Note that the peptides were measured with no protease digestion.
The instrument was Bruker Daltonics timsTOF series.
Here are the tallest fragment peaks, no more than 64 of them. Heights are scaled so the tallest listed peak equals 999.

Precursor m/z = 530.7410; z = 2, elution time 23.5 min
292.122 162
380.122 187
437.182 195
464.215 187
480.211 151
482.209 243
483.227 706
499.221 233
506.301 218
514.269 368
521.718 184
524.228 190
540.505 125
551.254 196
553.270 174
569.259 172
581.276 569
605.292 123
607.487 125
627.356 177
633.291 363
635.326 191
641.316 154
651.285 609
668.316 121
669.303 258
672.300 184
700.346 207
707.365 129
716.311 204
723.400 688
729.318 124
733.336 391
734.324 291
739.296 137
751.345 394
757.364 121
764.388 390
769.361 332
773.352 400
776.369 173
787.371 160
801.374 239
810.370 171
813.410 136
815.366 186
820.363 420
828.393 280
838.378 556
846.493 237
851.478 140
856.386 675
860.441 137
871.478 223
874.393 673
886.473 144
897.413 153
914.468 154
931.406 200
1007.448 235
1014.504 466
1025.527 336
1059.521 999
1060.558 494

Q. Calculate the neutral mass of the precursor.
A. 1059.467 Da = 2 × (m/z − 1.00728).

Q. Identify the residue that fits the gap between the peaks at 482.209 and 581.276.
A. The spacing of 99.067 matches valine (V), whose residue mass is 99.068.

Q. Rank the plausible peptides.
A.
1. WTGHVSTSW (0.99)

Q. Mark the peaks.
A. y2+ at 292.122, y4+ at 480.211, y6+ at 716.311, y7+ at 773.352, y8+ at 874.393, b4+ at 482.209, b5+ at 581.276, b6+ at 668.316, b7+ at 769.361, b8+ at 856.386, b4-H2O+ at 464.215, b7-H2O+ at 751.345, b8-H2O+ at 838.378, a8+ at 828.393, p-H2O++ at 521.718